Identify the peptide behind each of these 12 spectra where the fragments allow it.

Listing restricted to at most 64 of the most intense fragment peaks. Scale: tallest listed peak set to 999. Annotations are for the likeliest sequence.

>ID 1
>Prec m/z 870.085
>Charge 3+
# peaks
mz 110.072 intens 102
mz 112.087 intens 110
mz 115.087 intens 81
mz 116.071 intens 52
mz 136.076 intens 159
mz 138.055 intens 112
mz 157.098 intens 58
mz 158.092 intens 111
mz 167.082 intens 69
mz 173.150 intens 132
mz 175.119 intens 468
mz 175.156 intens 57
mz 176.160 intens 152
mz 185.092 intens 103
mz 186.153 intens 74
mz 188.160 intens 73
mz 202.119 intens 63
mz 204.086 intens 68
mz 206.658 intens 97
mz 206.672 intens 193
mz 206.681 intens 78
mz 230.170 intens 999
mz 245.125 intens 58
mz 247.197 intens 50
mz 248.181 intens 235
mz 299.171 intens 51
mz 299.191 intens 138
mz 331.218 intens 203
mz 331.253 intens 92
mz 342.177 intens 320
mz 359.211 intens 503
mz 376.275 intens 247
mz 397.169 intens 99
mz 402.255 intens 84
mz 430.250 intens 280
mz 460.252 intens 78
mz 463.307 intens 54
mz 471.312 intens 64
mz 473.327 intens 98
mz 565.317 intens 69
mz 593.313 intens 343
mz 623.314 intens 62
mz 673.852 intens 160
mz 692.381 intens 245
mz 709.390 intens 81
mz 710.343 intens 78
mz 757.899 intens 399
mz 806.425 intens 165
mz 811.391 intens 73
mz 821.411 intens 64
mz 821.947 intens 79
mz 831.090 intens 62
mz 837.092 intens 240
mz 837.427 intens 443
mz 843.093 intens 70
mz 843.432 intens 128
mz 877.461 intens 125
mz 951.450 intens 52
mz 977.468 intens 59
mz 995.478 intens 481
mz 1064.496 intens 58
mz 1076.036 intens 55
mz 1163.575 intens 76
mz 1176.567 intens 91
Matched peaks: 175.119 (y1 +R) | 460.252 (y4 +TPS) | 623.314 (y5 +Y) | 710.343 (y6 +S) | 811.391 (y7 +T) | 995.478 (y9 +PS) | 359.211 (b1 +(tmt)-E) | 430.250 (b2 +A) | 593.313 (b3 +Y) | 692.381 (b4 +V) | 806.425 (b5 +N) | 877.461 (b6 +A) | 673.852 (b10++) | 158.092 (y1-NH3) | 245.125 (y2-NH3) | 342.177 (y3-NH3) | 977.468 (y9-H2O) | 1064.496 (y10-H3PO4) | 1163.575 (y11-H3PO4) | 757.899 (b12-H3PO4++) | 1076.036 (b18-H3PO4++) | 331.218 (a1) | 402.255 (a2) | 565.317 (a3) | 837.092 (precursor-H3PO4+++) | 157.098 (internal PS-CO) | 167.082 (internal PS-H2O) | 185.092 (internal PS) | 112.087 (imm. R-NH3) | 136.076 (imm. Y) | 230.170 (intact tag) | 837.427 (precursor-H3PO4+++ M+1)
Possible identities: {"(tmt)-EAYVNANQARVS(ph)PSTSYTPSR as its M+1 isotope": "near certain"}
Mods: a TMT 6/10/11-plex tag on the N-terminus and phosphorylation on S12; Backbone bonds with an ion: 13 of 20; From protein: Mini-chromosome maintenance complex-binding protein (MCMBP, Q9BTE3); Order not fixed by the main ion series: N7-R10, V11-S12, P13-S14, T18-S20

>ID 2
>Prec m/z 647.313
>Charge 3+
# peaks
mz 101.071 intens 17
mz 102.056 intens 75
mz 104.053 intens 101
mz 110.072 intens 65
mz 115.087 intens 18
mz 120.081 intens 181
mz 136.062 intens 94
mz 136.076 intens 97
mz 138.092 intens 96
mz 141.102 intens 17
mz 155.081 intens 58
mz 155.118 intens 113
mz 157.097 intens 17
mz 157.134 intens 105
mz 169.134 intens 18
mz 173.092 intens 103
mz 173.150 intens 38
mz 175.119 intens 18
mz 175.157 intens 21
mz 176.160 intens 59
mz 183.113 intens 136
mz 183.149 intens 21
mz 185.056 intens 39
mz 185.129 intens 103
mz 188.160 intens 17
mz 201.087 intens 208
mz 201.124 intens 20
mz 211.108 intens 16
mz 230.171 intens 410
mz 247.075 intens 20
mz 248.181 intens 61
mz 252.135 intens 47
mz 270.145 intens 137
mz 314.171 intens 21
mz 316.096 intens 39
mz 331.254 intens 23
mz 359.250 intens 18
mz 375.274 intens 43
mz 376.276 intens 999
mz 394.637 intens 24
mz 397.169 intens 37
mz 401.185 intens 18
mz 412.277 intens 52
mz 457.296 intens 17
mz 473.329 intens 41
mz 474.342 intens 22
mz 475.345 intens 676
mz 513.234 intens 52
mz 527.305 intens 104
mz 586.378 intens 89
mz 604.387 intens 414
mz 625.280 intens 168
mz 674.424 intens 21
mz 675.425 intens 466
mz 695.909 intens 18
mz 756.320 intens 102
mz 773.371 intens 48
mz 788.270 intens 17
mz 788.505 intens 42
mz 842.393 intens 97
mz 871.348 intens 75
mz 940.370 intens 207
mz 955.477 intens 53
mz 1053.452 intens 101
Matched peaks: 376.276 (y1 +K(tmt)) | 475.345 (y2 +V) | 604.387 (y3 +E) | 675.425 (y4 +A) | 788.505 (y5 +I) | 397.169 (b1 +(tmt)-S(ph)) | 625.280 (b3 +LD) | 756.320 (b4 +M) | 871.348 (b5 +D) | 359.250 (y1-NH3) | 586.378 (y3-H2O) | 412.277 (b2-H3PO4) | 527.305 (b3-H3PO4) | 773.371 (b5-H3PO4) | 940.370 (b6-H3PO4) | 1053.452 (b7-H3PO4) | 157.134 (internal IA-CO) | 173.092 (internal AE-CO) | 185.129 (internal IA) | 201.087 (internal AE) | 247.075 (internal DM) | 314.171 (internal IAE) | 102.056 (imm. E) | 104.053 (imm. M) | 230.171 (intact tag)
Possible identities: {"(tmt)-S(ph)LDMDS(ph)IIAEVK(tmt) as its M+1 isotope": "near certain"}
Mods: a TMT 6/10/11-plex tag on the N-terminus, phosphorylation on S1, phosphorylation on S6 and a TMT 6/10/11-plex tag on K12; Backbone bonds with an ion: 9 of 11; From protein: Keratin, type II cytoskeletal 8 (KRT8, P05787); Order not fixed by the main ion series: L2-D3, S6-I7

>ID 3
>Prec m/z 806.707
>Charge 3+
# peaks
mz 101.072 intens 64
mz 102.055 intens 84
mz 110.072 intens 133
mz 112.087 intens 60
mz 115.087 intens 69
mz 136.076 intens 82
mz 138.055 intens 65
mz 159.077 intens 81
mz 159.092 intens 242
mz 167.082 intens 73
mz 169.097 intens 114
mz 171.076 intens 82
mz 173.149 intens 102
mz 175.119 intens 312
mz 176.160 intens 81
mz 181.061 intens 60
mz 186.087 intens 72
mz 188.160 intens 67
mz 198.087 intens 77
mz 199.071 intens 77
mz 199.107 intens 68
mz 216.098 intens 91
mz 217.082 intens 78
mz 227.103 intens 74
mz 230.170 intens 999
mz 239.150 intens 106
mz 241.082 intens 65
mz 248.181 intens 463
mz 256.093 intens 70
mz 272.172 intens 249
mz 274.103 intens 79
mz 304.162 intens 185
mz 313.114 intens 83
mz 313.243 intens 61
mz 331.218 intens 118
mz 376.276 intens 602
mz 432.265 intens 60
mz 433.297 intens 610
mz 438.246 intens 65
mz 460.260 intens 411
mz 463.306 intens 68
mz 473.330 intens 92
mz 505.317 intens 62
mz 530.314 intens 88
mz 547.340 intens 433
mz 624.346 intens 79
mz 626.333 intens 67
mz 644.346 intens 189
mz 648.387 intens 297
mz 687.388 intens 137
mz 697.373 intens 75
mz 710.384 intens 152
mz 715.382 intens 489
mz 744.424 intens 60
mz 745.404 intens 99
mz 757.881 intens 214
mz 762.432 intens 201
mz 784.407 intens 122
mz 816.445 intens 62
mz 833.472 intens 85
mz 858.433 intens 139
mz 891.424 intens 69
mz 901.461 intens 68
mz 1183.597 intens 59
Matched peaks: nothing assigned
Possible identities: no reliable match

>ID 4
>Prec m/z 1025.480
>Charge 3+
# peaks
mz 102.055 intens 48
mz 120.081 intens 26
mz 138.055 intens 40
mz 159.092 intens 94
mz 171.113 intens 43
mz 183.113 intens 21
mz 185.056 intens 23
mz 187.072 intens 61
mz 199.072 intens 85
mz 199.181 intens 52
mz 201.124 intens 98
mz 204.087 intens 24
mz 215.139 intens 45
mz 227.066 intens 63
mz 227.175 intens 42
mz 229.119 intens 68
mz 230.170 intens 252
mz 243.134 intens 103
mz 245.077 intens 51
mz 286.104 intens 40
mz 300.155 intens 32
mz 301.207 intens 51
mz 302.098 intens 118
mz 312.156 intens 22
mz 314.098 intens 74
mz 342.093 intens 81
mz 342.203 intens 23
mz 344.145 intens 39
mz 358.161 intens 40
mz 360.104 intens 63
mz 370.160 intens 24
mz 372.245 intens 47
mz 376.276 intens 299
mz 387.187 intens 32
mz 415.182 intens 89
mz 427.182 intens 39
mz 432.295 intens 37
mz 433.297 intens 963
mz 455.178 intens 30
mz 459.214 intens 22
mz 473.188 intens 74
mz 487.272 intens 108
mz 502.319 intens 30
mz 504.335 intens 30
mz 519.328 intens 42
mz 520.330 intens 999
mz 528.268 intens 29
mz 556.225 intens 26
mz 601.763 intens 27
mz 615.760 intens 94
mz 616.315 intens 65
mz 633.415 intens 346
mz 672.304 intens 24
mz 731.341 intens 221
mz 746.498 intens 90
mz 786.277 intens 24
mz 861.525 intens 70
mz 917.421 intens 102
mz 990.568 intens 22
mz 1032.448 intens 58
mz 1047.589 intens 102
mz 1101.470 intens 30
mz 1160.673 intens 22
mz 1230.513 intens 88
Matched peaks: 376.276 (y1 +K(tmt)) | 433.297 (y2 +G) | 520.330 (y3 +S) | 633.415 (y4 +L) | 746.498 (y5 +L) | 861.525 (y6 +D) | 990.568 (y7 +E) | 1047.589 (y8 +G) | 1160.673 (y9 +L) | 301.207 (b1 +(tmt)-A) | 372.245 (b2 +A) | 487.272 (b3 +D) | 616.315 (b4 +E) | 731.341 (b5 +D) | 917.421 (b6 +W) | 1032.448 (b7 +D) | 502.319 (y3-H2O) | 1101.470 (b8-H3PO4) | 1230.513 (b9-H3PO4) | 171.113 (internal LG) | 183.113 (internal LS-H2O) | 187.072 (internal AD) | 199.181 (internal LL-CO) | 201.124 (internal LS) | 215.139 (internal EL-CO) | 227.066 (internal DE-H2O) | 227.175 (internal LL) | 229.119 (internal DL) | 243.134 (internal EL) | 245.077 (internal DE) | 300.155 (internal LGE) | 302.098 (internal GED) | 342.093 (internal DED-H2O) | 342.203 (internal DLL) | 344.145 (internal DDL) | 358.161 (internal LED) | 360.104 (internal DED) | 415.182 (internal LGED) | 473.188 (internal LEDD) | 102.055 (imm. E) | 159.092 (imm. W) | 230.170 (intact tag)
Possible identities: {"(tmt)-AADEDWDS(ph)ELEDDLLGEDLLSGK(tmt) as its M+1 isotope": "near certain"}
Mods: a TMT 6/10/11-plex tag on the N-terminus, phosphorylation on S8 and a TMT 6/10/11-plex tag on K23; Backbone bonds with an ion: 16 of 22; From protein: RNA-binding protein 33 (RBM33, Q96EV2); Order not fixed by the main ion series: S8-L14

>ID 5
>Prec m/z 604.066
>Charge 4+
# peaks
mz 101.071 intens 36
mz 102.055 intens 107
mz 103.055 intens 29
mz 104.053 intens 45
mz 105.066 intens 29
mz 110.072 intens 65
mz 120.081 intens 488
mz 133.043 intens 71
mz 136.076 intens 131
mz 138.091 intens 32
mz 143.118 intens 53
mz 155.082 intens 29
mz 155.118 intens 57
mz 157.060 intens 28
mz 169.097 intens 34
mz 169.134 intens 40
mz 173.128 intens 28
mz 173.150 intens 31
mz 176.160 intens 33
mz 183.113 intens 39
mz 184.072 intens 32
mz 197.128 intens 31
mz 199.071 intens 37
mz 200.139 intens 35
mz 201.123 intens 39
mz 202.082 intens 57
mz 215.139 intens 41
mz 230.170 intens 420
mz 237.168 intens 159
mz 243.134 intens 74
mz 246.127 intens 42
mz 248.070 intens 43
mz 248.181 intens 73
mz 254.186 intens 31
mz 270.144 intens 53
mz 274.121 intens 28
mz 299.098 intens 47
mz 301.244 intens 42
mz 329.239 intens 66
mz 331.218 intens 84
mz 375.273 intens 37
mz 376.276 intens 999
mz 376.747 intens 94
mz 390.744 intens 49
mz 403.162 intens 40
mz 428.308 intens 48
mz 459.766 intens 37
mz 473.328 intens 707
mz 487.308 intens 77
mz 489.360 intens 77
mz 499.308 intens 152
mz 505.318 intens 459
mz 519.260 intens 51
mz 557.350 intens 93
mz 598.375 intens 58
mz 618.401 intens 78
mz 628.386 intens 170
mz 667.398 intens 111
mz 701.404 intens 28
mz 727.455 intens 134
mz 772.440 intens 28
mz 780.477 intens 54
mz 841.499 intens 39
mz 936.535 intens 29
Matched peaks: 376.276 (y1 +K(tmt)) | 505.318 (y2 +E) | 618.401 (y3 +L) | 331.218 (b1 +(tmt)-T) | 499.308 (b3 +PA) | 598.375 (b4 +V) | 487.308 (y2-H2O) | 667.398 (b5-H3PO4) | 780.477 (b6-H3PO4) | 403.162 (internal C(cam)LE) | 102.055 (imm. E) | 133.043 (imm. C(cam)) | 230.170 (intact tag)
Possible identities: {"(tmt)-TPAVS(ph)ISC(cam)LELSNNLEK(tmt)": "very likely"}
Mods: a TMT 6/10/11-plex tag on the N-terminus, phosphorylation on S5, carbamidomethylation on C8 and a TMT 6/10/11-plex tag on K17; Backbone bonds with an ion: 6 of 16; From protein: Proton-coupled zinc antiporter SLC30A1 (SLC30A1, Q9Y6M5); Order not fixed by the main ion series: P2-A3, S5-N14

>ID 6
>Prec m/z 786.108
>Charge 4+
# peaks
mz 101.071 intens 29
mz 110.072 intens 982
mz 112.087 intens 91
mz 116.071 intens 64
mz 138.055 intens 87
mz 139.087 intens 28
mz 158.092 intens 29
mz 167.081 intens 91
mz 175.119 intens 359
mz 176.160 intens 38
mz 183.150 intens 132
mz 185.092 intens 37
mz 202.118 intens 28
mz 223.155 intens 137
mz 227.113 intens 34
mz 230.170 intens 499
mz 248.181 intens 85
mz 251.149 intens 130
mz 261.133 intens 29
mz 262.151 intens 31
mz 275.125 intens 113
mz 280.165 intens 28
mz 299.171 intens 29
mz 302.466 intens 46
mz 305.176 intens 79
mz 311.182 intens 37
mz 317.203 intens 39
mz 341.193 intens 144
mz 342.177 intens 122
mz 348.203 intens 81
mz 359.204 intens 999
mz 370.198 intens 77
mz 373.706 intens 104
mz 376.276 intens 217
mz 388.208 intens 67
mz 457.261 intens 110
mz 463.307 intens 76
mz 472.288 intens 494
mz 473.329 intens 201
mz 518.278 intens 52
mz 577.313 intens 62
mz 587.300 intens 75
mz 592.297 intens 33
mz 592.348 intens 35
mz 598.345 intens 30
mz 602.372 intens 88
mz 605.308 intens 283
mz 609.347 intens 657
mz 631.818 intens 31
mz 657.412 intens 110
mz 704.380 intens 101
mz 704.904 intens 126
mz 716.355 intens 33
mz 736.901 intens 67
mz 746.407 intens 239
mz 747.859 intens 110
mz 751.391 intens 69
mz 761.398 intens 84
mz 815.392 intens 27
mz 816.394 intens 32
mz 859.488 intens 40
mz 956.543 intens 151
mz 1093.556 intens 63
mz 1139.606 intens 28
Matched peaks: nothing assigned
Possible identities: not identified

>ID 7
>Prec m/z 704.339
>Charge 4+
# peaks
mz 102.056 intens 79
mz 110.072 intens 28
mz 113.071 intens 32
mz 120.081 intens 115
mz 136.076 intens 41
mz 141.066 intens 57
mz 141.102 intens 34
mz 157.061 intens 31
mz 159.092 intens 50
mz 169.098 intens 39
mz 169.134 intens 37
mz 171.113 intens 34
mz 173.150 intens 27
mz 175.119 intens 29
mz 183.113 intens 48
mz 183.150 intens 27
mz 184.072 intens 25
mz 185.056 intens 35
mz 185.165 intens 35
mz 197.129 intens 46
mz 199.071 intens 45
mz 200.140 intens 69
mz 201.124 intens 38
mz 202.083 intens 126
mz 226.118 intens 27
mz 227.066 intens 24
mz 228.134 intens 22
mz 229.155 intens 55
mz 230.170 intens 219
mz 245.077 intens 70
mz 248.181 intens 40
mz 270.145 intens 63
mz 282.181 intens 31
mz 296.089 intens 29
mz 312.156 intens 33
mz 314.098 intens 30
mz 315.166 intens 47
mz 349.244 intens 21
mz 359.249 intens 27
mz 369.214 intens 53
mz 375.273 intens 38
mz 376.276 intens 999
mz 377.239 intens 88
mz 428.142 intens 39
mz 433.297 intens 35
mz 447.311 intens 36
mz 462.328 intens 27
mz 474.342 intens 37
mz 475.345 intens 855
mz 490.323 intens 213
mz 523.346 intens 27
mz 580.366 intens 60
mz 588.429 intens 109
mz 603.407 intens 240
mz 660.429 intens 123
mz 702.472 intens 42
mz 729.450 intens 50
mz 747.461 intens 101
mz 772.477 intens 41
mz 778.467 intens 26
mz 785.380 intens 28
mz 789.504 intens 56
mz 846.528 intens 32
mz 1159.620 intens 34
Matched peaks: nothing assigned
Possible identities: unassigned

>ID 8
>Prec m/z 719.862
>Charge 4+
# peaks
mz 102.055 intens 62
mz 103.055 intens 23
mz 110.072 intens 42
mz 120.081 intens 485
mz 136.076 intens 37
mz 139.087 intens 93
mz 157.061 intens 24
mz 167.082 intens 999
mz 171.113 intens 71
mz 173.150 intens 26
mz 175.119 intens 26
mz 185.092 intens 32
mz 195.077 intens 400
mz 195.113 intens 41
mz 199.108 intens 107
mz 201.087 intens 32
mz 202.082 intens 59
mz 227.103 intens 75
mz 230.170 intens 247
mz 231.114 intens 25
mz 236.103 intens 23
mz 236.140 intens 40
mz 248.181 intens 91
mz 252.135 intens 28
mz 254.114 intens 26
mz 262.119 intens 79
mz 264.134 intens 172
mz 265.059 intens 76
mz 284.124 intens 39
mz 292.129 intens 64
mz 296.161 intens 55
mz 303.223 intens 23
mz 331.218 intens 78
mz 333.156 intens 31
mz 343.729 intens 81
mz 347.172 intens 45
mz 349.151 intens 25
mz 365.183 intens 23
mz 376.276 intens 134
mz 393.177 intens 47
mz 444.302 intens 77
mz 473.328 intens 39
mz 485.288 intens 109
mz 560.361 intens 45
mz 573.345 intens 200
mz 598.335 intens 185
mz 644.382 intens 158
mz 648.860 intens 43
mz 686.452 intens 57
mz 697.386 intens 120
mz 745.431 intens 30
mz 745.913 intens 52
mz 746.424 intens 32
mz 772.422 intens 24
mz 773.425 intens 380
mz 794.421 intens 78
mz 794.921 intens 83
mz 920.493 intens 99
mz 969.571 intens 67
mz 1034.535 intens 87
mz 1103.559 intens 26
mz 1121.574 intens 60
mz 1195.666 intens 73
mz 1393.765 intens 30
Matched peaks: nothing assigned
Possible identities: unidentified

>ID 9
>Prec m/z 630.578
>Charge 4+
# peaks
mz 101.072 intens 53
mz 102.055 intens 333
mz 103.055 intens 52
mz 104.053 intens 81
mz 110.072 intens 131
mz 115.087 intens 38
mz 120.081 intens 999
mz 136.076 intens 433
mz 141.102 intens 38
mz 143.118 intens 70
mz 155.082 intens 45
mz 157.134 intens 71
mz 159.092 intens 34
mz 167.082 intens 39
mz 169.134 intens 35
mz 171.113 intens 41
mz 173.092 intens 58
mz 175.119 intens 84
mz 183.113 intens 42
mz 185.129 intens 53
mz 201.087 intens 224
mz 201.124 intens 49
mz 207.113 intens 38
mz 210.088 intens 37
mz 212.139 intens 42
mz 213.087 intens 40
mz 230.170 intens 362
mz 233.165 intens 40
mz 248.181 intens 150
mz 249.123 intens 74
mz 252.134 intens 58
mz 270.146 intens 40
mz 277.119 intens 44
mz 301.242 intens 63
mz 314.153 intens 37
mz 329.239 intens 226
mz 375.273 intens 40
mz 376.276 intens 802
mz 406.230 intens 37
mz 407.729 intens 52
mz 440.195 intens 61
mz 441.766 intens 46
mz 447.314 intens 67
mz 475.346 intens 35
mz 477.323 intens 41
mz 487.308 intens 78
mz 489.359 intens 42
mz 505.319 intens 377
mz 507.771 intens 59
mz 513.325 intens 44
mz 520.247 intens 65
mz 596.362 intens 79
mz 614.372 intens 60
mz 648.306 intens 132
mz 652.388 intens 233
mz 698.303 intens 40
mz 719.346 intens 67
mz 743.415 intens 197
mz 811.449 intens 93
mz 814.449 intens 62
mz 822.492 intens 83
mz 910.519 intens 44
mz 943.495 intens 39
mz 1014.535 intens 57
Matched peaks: nothing assigned
Possible identities: not identified

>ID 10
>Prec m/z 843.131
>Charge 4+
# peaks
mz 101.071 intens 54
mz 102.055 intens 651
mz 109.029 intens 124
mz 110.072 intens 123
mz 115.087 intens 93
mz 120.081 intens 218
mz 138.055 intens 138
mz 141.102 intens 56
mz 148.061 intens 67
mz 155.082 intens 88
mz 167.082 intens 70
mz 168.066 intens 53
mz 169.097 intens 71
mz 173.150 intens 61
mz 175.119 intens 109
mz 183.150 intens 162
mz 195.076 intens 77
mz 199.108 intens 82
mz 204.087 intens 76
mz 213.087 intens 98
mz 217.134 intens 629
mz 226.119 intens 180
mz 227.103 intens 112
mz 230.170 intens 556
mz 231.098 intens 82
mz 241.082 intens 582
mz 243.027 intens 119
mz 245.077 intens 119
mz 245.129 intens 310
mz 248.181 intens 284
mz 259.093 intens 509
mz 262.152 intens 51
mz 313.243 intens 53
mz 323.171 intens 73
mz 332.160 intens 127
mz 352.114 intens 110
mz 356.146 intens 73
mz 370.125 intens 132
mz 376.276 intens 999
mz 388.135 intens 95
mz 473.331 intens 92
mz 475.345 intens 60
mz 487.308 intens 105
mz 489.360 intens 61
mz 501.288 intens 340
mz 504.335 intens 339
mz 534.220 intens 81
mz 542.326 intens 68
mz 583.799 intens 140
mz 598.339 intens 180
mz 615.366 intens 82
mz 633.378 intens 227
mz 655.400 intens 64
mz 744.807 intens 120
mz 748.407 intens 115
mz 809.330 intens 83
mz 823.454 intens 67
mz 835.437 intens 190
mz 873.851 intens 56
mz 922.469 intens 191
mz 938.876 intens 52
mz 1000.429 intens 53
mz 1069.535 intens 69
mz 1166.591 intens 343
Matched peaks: nothing assigned
Possible identities: no confident match

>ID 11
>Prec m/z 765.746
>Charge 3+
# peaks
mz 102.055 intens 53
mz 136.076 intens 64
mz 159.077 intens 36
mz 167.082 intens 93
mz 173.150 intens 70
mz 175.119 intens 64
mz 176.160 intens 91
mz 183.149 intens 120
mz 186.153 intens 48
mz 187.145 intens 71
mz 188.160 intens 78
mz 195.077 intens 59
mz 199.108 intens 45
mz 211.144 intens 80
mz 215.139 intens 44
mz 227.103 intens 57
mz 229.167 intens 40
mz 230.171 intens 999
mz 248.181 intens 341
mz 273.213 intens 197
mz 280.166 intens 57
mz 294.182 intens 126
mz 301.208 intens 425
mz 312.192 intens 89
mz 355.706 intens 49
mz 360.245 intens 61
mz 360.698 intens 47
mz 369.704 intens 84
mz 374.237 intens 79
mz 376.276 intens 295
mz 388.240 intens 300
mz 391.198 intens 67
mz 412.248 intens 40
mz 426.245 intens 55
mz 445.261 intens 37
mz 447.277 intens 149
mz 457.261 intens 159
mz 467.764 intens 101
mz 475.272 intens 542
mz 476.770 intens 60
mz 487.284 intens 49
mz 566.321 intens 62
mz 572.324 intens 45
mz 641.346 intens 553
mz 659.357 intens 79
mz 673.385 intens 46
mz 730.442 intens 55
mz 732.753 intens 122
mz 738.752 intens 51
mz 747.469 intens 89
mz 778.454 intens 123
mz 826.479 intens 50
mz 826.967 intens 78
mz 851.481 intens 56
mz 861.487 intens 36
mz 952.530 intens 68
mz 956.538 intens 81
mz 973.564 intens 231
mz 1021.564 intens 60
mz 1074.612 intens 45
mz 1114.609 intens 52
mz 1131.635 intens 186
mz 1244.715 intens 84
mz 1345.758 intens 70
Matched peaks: 376.276 (y1 +K(tmt)) | 747.469 (y4 +SQR) | 374.237 (y4++) | 973.564 (y6 +PE) | 487.284 (y6++) | 1074.612 (y7 +T) | 1131.635 (y8 +G) | 566.321 (y8++) | 1244.715 (y9 +I) | 1345.758 (y10 +T) | 673.385 (y10++) | 778.454 (y12++ +PL) | 301.208 (b1 +(tmt)-A) | 388.240 (b2 +S) | 475.272 (b3 +S) | 572.324 (b4 +P) | 730.442 (y4-NH3) | 956.538 (y6-NH3) | 1114.609 (y8-NH3) | 861.487 (y14-H3PO4++) | 457.261 (b3-H2O) | 641.346 (b5-H3PO4) | 851.481 (b7-H3PO4) | 952.530 (b8-H3PO4) | 273.213 (a1) | 360.245 (a2) | 447.277 (a3) | 732.753 (precursor-H3PO4+++) | 159.077 (internal GT) | 183.149 (internal PL-CO) | 187.145 (internal LT-CO) | 199.108 (internal TP) | 211.144 (internal PL) | 215.139 (internal LT) | 227.103 (internal PE) | 294.182 (internal PLT-H2O) | 312.192 (internal PLT) | 102.055 (imm. E) | 230.171 (intact tag)
Possible identities: {"(tmt)-ASSPS(ph)PLTIGTPESQRK(tmt) as its M+1 isotope": "near certain"}
Mods: a TMT 6/10/11-plex tag on the N-terminus, phosphorylation on S5 and a TMT 6/10/11-plex tag on K17; Backbone bonds with an ion: 12 of 16; From protein: mRNA-decapping enzyme 1A (DCP1A, Q9NPI6); Order not fixed by the main ion series: P6-L7, P12-E13, S14-R16

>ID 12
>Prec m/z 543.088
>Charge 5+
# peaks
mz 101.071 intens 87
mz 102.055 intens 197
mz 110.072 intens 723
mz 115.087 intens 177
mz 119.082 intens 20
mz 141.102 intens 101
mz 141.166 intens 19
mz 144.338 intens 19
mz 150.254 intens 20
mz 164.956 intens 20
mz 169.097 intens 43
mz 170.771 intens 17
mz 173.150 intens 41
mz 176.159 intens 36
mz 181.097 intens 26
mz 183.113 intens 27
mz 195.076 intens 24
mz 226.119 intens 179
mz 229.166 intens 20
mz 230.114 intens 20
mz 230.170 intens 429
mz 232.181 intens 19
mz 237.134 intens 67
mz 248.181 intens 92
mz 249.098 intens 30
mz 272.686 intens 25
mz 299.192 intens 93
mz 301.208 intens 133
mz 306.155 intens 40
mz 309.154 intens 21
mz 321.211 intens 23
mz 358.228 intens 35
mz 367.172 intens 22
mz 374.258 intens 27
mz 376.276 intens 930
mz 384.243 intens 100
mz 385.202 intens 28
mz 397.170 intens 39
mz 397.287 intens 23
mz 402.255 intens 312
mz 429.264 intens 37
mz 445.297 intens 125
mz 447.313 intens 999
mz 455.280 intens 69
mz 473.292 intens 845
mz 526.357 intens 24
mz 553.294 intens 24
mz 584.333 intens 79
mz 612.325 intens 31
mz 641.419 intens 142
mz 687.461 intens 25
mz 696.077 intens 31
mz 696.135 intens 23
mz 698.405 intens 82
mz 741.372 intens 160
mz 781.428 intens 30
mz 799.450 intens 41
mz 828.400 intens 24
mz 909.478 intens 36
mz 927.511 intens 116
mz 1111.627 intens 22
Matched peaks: 376.276 (y1 +K(tmt)) | 447.313 (y2 +A) | 272.686 (y3++ +P) | 641.419 (y4 +P) | 321.211 (y4++) | 301.208 (b1 +(tmt)-A) | 402.255 (b2 +T) | 473.292 (b3 +A) | 698.405 (b5 +PQ) | 799.450 (b6 +T) | 927.511 (b7 +Q) | 526.357 (y3-H2O) | 384.243 (b2-H2O) | 455.280 (b3-H2O) | 374.258 (a2) | 445.297 (a3) | 141.102 (internal AP-CO) | 169.097 (internal AP) | 226.119 (internal PQ) | 230.114 (internal QT) | 237.134 (internal HV) | 367.172 (internal TQH) | 385.202 (internal PMR) | 612.325 (internal PMRQV) | 741.372 (internal PMRQVE) | 101.071 (imm. Q) | 102.055 (imm. E) | 110.072 (imm. H) | 230.170 (intact tag)
Possible identities: {"(tmt)-ATAPQTQHVS(ph)PMRQVEPPAK(tmt)": "near certain"}
Mods: a TMT 6/10/11-plex tag on the N-terminus, phosphorylation on S10 and a TMT 6/10/11-plex tag on K20; Backbone bonds with an ion: 10 of 19; From protein: Elongation factor 1-delta (EEF1D, P29692); Order not fixed by the main ion series: P4-Q5, H8-E16

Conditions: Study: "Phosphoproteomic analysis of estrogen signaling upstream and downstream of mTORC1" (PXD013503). Sample species: Homo sapiens. The study examines how estrogen signaling in breast cancer cells acts upstream and downstream of mTORC1 by comparing phosphoproteomes of cells treated with estrogen alone or with estrogen plus the mTOR inhibitor rapamycin. The samples were TMT-labelled and pooled, and each run holds all conditions mixed. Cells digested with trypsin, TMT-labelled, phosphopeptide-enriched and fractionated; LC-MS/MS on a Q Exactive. The instrument was Q Exactive.